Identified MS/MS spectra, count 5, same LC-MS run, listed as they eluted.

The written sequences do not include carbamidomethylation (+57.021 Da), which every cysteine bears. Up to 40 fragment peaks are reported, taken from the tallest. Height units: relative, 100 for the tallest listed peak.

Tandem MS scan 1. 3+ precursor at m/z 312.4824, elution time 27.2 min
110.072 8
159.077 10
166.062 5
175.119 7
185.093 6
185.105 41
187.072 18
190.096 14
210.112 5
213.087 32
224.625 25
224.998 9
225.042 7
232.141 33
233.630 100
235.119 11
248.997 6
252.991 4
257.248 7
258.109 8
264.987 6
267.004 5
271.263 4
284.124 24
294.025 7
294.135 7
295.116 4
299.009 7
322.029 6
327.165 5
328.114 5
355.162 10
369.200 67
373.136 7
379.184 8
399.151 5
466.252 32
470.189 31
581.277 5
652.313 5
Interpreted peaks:
175.119,y1 +R
232.141,y2 +G
369.200,y3 +H
185.105,y3 2+
466.252,y4 +P
233.630,y4 2+
581.277,y5 +D
652.313,y6 +A
213.087,b2 +PD
284.124,b3 +A
355.162,b4 +A
470.189,b5 +D
185.093,a2
327.165,a4
159.077,int(DA-CO)
187.072,int(DA)
235.119,int(PH)
258.109,int(DAA)
373.136,int(DAAD)
110.072,imm. H
Peptide candidates:
  PDAADPHGR: 0.99
Theoretical neutral mass: 934.4257 Da; Explained intensity: 76%; Bonds covered: 7 of 8; From protein: Synaptotagmin-3 (SYT3, Q9BQG1)

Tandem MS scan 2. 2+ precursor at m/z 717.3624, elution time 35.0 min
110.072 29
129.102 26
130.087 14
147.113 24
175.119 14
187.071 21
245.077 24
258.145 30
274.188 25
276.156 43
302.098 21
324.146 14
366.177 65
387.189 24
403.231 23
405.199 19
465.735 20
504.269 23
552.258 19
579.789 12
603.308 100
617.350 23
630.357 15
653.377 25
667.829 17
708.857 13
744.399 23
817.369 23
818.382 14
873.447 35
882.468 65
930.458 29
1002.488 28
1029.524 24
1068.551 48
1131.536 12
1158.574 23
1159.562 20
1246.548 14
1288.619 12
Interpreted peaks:
147.113,y1 +K
276.156,y2 +E
405.199,y3 +E
504.269,y4 +V
617.350,y5 +L
882.468,y7 +HQ
1068.551,y8 +W
603.308,y9 2+ +H
667.829,y10 2+ +E
366.177,b3 +VEH
552.258,b4 +W
817.369,b6 +HQ
930.458,b7 +L
465.735,b7 2+
1029.524,b8 +V
1158.574,b9 +E
579.789,b9 2+
129.102,y1-H2O
130.087,y1-NH3
258.145,y2-H2O
387.189,y3-H2O
708.857,precursor-NH3 2+
324.146,int(HW)
110.072,imm. H
Peptide candidates:
  VEHWHQLVEEK: 0.99
Theoretical neutral mass: 1432.7099 Da; Explained intensity: 69%; Bonds covered: 9 of 10; From protein: Synaptotagmin-3 (SYT3, Q9BQG1)

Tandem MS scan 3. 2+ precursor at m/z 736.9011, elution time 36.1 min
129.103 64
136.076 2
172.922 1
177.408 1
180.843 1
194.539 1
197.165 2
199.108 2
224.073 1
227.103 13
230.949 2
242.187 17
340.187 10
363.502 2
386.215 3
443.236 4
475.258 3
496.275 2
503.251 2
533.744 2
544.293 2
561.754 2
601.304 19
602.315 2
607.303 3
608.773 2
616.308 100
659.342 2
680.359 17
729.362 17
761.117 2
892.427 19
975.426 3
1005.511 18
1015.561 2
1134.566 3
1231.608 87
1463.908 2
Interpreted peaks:
386.215,y4
443.236,y5 +G
601.304,y7 +GT
729.362,y8 +Q
892.427,y9 +Y
1005.511,y10 +L
503.251,y10 2+
1134.566,y11 +E
1231.608,y12 +P
616.308,y12 2+
680.359,y13 2+ +K
242.187,b2 +IK
607.303,y12-H2O 2+
199.108,int(PE-CO)
227.103,int(PE)
340.187,int(PEL)
136.076,imm. Y
Peptide candidates:
  IKPELYQGTGPGGR: 0.99
Theoretical neutral mass: 1471.7783 Da; Explained intensity: 77%; Bonds covered: 9 of 13; From protein: Synaptotagmin-3 (SYT3, Q9BQG1)

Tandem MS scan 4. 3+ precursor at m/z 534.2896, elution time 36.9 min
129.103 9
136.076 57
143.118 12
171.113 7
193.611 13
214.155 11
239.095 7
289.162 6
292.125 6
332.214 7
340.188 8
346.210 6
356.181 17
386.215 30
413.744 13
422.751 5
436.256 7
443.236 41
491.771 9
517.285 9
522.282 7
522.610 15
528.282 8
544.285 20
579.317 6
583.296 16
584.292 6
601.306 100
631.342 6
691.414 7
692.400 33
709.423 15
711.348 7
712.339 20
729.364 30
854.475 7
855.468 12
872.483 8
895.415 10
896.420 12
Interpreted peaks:
289.162,y3 +GGR
386.215,y4 +P
193.611,y4 2+
443.236,y5 +G
544.285,y6 +T
601.306,y7 +G
729.364,y8 +Q
709.423,b6
872.483,b7 +Y
583.296,y7-H2O
711.348,y8-H2O
712.339,y8-NH3
356.181,y8-H2O 2+
579.317,b5-NH3
691.414,b6-H2O
692.400,b6-NH3
346.210,b6-H2O 2+
854.475,b7-H2O
855.468,b7-NH3
491.771,b8-H2O 2+
214.155,a2
528.282,precursor-H2O 3+
340.188,int(PEL)
136.076,imm. Y
Peptide candidates:
  QIKPELYQGTGPGGR: 0.99
Theoretical neutral mass: 1599.8369 Da; Explained intensity: 78%; Bonds covered: 7 of 14; From protein: Synaptotagmin-3 (SYT3, Q9BQG1)

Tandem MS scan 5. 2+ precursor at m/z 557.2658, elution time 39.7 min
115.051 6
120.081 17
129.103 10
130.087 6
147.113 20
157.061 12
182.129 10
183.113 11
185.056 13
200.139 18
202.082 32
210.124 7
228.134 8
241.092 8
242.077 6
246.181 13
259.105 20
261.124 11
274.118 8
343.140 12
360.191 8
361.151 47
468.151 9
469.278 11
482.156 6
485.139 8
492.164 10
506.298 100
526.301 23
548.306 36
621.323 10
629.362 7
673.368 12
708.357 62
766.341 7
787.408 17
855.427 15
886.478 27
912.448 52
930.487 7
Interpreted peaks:
147.113,y1 +K
246.181,y2 +V
506.298,y4 +PY
621.323,y5 +D
708.357,y6 +S
855.427,y7 +F
912.448,y8 +G
202.082,b2 +SN
259.105,b3 +G
129.103,y1-H2O
130.087,y1-NH3
185.056,b2-NH3
241.092,b3-H2O
242.077,b3-NH3
261.124,int(PY)
360.191,int(PYV)
120.081,imm. F
Peptide candidates:
  SNGFSDPYVK: 0.99
Theoretical neutral mass: 1112.5138 Da; Explained intensity: 56%; Bonds covered: 7 of 9; From protein: Synaptotagmin-3 (SYT3, Q9BQG1)

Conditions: The origin of the sample is Homo sapiens. Fragmentation: HCD.